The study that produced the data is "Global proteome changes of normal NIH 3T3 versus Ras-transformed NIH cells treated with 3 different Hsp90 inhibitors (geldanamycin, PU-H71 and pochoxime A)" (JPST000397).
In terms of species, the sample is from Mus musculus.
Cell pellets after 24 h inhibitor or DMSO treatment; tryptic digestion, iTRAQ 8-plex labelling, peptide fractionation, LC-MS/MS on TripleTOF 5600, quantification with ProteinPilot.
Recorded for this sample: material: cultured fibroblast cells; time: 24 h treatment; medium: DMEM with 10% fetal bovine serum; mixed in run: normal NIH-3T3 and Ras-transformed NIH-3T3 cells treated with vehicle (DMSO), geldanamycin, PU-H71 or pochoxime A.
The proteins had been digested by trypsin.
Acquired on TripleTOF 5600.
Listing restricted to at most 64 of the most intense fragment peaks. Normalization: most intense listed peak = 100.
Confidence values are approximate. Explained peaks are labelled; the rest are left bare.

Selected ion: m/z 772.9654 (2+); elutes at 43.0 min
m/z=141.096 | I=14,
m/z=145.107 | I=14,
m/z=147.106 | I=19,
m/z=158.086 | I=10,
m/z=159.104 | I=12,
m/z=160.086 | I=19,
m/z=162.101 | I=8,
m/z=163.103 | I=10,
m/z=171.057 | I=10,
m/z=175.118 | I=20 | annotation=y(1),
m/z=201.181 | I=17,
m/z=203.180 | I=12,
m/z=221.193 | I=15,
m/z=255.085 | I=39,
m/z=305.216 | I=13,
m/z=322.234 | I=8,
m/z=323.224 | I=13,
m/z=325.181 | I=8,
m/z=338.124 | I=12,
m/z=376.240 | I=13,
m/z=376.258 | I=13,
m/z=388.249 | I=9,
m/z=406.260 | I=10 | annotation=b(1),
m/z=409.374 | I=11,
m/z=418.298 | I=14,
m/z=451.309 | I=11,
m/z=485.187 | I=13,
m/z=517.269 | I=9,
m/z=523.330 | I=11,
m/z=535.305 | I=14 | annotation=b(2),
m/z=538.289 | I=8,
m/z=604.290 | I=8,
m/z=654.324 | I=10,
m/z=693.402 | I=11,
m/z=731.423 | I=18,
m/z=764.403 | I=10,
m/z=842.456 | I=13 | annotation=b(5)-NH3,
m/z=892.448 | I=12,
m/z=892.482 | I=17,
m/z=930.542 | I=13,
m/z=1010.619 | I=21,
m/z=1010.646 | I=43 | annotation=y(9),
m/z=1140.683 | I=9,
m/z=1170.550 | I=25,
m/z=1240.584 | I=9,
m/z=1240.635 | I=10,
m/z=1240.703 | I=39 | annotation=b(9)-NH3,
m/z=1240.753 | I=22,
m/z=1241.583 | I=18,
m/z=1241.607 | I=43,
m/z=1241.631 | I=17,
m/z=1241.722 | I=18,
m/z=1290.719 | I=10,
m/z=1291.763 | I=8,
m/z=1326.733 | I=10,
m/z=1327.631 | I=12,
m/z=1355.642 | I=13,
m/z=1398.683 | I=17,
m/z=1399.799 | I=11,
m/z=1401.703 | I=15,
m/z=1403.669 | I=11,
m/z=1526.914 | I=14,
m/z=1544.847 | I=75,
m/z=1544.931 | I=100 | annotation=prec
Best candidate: [iTRAQ8plex]-TEPQVLATLLR 0.90
Modifications: an iTRAQ 8-plex tag on the N-terminus
Elemental formula: C62[13C]7H121N18[15N]O20
Monoisotopic mass: 1543.9240 Da
Bond coverage: 3 of 10
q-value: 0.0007
From protein: Importin-4 (Ipo4, Q8VI75)